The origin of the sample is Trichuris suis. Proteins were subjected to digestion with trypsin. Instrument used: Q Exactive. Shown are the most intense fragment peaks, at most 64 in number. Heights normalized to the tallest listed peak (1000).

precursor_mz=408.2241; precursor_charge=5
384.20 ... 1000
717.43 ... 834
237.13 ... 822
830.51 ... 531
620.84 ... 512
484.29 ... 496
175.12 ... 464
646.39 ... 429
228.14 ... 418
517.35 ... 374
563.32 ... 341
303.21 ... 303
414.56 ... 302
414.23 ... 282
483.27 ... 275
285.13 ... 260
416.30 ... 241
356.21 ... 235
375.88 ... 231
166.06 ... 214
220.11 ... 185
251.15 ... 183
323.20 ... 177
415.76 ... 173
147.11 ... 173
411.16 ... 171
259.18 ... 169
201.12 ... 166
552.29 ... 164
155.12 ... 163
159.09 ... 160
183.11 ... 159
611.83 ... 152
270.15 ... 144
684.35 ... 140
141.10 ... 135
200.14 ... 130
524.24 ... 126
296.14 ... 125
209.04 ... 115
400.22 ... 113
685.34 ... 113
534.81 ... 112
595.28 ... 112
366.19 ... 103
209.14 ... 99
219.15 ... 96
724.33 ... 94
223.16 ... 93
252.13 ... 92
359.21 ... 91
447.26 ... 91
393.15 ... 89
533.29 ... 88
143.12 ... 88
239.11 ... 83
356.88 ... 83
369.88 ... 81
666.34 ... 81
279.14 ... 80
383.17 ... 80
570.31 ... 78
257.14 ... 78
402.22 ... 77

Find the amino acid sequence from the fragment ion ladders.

The precursor m/z of 408.2241 at charge 5+ translates to a neutral mass of 2036.084 Da.

Starting from water plus a proton (19.018), the y series reads from the C-terminus:
y1 175.12: +156.10 = R
y2 303.21: +128.09 = K
y3 416.30: +113.09 = L/I
y4 517.35: +101.05 = T
y5 646.39: +129.04 = E
y6 717.43: +71.04 = A
y7 830.51: +113.08 = L/I
Last y ion to whole peptide (MH+): 1206.58 = a gap, left open

Starting from a proton (1.007), the b series reads from the N-terminus:
b2 237.13: +236.12 = a gap that may be H + V (this step gives no order)
b3 384.20: +147.07 = F
b4 483.27: +99.07 = V
b5 570.31: +87.04 = S
b6 684.35: +114.04 = N

Given the precursor mass, the b ion at 684.35 and the y ion at 830.51 break bonds that are 523.24 apart: a gap, left open

Result: {236.12}FVSN{523.24}LAETLKR, incomplete where a mass is shown. Mass does not tell L from I, so L stands for either.

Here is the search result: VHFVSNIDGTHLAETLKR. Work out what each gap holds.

236.12: VH, 236.127 by calculation
523.24: IDGTH, 523.239 by calculation
Calculated mass 2036.080 Da; observed 2036.084 Da.

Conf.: firm
Peak identities: 384.20 b3 | 717.43 y6 | 237.13 b2 | 830.51 y7 | 620.84 y11^2 | 484.29 y8^2 | 175.12 y1 | 646.39 y5 | 517.35 y4 | 563.32 y10^2 | 303.21 y2 | 414.56 y11^3 isotope | 414.23 y11^3 | 483.27 b4 | 285.13 int. HF | 416.30 y3 | 356.21 a3 | 375.88 y10^3 | 251.15 int. HL | 323.20 y8^3 | 415.76 y7^2 | 411.16 int. DGTH | 259.18 y4^2 | 552.29 b5-18 | 611.83 y11-18^2 | 684.35 b6 | 200.14 y3-17^2 | 296.14 int. GTH | 534.81 y9^2 | 366.19 b3-18 | 209.14 a2 | 223.16 int. HL-28 | 359.21 y6^2 | 239.11 int. TH | 356.88 y9^3 | 666.34 b6-18 | 570.31 b5 | 257.14 int. HF-28